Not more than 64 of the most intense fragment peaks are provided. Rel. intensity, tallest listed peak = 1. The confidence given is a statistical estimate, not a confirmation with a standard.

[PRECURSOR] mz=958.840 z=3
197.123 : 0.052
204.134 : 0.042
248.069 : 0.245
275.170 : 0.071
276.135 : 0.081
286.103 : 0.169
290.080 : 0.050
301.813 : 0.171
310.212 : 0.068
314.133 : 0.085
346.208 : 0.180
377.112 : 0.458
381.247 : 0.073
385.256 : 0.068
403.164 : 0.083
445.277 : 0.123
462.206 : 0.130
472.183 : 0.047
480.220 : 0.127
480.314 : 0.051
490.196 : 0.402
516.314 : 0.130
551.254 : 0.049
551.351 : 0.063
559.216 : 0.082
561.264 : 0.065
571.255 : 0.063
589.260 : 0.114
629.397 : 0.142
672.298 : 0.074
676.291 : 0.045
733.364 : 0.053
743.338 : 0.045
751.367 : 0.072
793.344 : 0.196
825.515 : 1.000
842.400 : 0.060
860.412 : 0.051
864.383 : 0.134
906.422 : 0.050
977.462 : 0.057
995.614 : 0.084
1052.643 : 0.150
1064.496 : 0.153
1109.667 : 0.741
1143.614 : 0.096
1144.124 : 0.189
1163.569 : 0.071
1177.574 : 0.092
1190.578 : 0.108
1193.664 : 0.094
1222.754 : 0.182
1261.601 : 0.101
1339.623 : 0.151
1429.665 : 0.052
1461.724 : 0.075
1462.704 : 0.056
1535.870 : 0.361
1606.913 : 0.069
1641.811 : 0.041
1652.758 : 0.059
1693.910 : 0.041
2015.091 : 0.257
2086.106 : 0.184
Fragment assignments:
m/z 204.134: y2 +GK
m/z 275.170: y3 +A
m/z 346.208: y4 +A
m/z 445.277: y5 +V
m/z 516.314: y6 +A
m/z 629.397: y7 +L
m/z 825.515: y9 +PV
m/z 995.614: y11 +GL
m/z 1052.643: y12 +G
m/z 1109.667: y13 +G
m/z 1222.754: y14 +I
m/z 1535.870: y17 +PTD
m/z 1606.913: y18 +A
m/z 2015.091: y22
m/z 2086.106: y23 +A
m/z 1143.614: y25++ +SL
m/z 248.069: b2 +SC[Carbamidomethyl]
m/z 377.112: b3 +E
m/z 490.196: b4 +L
m/z 589.260: b5 +V
m/z 676.291: b6 +S
m/z 860.412: b8 +LA
m/z 1339.623: b13
m/z 1652.758: b16 +PTD
m/z 472.183: b4-H2O
m/z 571.255: b5-H2O
m/z 842.400: b8-H2O
m/z 290.080: C[Carbamidomethyl]E internal
m/z 310.212: LPV internal
m/z 314.133: PTD internal
m/z 381.247: PVLA internal
m/z 403.164: C[Carbamidomethyl]EL internal
m/z 480.220: PSHSA internal
m/z 480.314: PVLAV internal
m/z 551.351: PVLAVA internal
m/z 1144.124: y25++ isotope
Best match: SC[Carbamidomethyl]ELVSLAPSHSAPTDIGGGLPVLAVAAGK (prob. 99%)
Mods: carbamidomethylation on C2; Elemental formula: C125H208N34O41S; Monoisotopic mass: 2873.4957 Da; Cleavages seen: 20 of 29; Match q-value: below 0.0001; Protein: Serine-threonine kinase receptor-associated protein (SMACR_01566, A0A8S8ZWS6); Taxon: Sordaria macrospora; Neutral mass: 2873.498 Da; Residues whose order the peaks leave open: S1-C2, P9-S12, P14-D16, G20-L21, P22-V23, G29-K30

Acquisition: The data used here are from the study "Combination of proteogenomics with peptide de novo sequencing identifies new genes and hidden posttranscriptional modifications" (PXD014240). Taxon: Sordaria macrospora. Sample details: strain: R19027 (wild type); genotype: wild type; genome: PRJNA391581; material: mycelium; time: 7 days; medium: BMM liquid medium; method: trypsin digestion, pH 8. The peptides come from proteins digested with trypsin.